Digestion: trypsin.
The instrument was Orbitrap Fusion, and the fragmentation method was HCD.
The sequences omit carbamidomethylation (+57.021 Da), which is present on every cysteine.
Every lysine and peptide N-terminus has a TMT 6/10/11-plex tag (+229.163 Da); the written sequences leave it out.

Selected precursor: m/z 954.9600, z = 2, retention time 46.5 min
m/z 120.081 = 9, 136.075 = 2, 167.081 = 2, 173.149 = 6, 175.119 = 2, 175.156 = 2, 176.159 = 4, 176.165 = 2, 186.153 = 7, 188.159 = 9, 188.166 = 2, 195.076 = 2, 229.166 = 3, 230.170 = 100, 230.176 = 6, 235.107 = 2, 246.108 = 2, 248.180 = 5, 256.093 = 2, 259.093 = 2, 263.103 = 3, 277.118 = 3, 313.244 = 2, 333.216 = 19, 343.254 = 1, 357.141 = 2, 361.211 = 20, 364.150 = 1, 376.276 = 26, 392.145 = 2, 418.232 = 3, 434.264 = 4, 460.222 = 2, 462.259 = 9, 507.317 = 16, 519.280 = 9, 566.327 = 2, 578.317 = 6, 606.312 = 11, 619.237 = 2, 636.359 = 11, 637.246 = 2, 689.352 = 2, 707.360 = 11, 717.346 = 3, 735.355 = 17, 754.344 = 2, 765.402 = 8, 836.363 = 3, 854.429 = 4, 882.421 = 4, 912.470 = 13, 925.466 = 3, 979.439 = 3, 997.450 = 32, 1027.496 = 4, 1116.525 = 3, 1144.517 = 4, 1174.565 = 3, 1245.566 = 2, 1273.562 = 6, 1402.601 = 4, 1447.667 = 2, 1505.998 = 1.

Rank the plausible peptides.
MTGSEFDFEEMK
Confidence: secure, 99%

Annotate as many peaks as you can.
376.276 y(1), 507.317 y(2), 636.359 y(3), 765.402 y(4), 912.470 y(5), 1027.496 y(6), 1174.565 y(7), 1447.667 y(10), 361.211 b(1), 462.259 b(2), 519.280 b(3), 606.312 b(4), 735.355 b(5), 882.421 b(6), 997.450 b(7), 1144.517 b(8), 1273.562 b(9), 1402.601 b(10), 717.346 b(5)-18, 979.439 b(7)-18, 333.216 a(1), 434.264 a(2), 578.317 a(4), 707.360 a(5), 854.429 a(6), 1116.525 a(8), 1245.566 a(9), 235.107 internal FD-28, 246.108 internal TGS, 259.093 internal EE, 263.103 internal FD, 277.118 internal EF, 364.150 internal SEF, 392.145 internal EFD, 120.081 Imm-F, 230.170 intact tag

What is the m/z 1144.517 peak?
The peak at m/z 1144.517 is the ion b(8), which here means the first 8 residues (MTGSEFDF), charge 1+.

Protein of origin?
Rab GDP dissociation inhibitor beta (Gdi2, P50399), residues 424 to 435.

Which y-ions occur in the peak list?
y1, y2, y3, y4, y5, y6, y7 and y10.